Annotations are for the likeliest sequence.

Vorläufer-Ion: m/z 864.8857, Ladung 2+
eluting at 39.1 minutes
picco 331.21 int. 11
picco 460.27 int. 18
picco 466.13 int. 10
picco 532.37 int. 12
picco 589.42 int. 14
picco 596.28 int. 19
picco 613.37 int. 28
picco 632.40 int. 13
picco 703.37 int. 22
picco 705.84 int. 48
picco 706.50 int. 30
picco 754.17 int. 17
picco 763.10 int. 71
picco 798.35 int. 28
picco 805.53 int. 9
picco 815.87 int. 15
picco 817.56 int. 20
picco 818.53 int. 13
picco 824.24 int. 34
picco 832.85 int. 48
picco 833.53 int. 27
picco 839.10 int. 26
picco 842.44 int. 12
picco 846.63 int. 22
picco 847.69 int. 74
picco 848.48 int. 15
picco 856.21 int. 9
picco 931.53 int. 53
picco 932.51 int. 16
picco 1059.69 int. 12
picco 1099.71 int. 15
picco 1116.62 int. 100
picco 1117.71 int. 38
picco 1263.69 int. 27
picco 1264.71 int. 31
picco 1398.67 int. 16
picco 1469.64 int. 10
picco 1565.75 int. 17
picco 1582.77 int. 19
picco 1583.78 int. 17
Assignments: y3 = 331.21 | y4 = 460.27 | b4 or y8++ = 466.13 | y5 = 589.42 | b5-NH3 = 596.28 | b5 = 613.37 | y11++ = 632.40 | y6 = 703.37 | y12++ = 705.84 | y13-H2O++ = 754.17 | y13++ = 763.10 | b7 = 798.35 | y7 = 817.56 | y7 13C = 818.53 | parent-H2O++ = 856.21 | y8 = 931.53 | y8 13C = 932.51 | y9 = 1059.69 | y10 = 1116.62 | y10 13C = 1117.71 | y11 = 1263.69 | b12 = 1398.67 | b13 = 1469.64 | b14-NH3 = 1565.75 | b14 = 1582.77 | b14 13C = 1583.78
Top hit: GFNFM[+15.9949]GQNNNEEALK
Confidence: very high
Modifications: oxidation on M5; Theoretical neutral mass: 1727.7573 Da; Error: -0.3 ppm; Bonds covered: 13 of 14; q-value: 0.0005

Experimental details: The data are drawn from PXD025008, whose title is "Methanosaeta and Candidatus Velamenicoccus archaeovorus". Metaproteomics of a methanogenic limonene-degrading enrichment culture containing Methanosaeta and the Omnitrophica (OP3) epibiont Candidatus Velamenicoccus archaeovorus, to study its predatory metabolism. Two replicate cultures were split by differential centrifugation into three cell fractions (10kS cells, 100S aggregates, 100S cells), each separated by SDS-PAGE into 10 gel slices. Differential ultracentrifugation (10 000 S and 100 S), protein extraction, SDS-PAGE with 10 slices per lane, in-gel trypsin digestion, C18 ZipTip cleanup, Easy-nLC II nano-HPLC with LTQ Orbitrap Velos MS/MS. Conditions of this sample: run type: fraction series; organism: Methanosaeta and Candidatus Velamenicoccus archaeovorus (enrichment culture); material: cells; medium: methanogenic medium with limonene as carbon source; fraction: gel slice 02. The proteins had been digested by trypsin. The instrument was LTQ Orbitrap Velos, and the fragmentation method was CID. Fragment masses are of low resolution, good to about 0.5 m/z.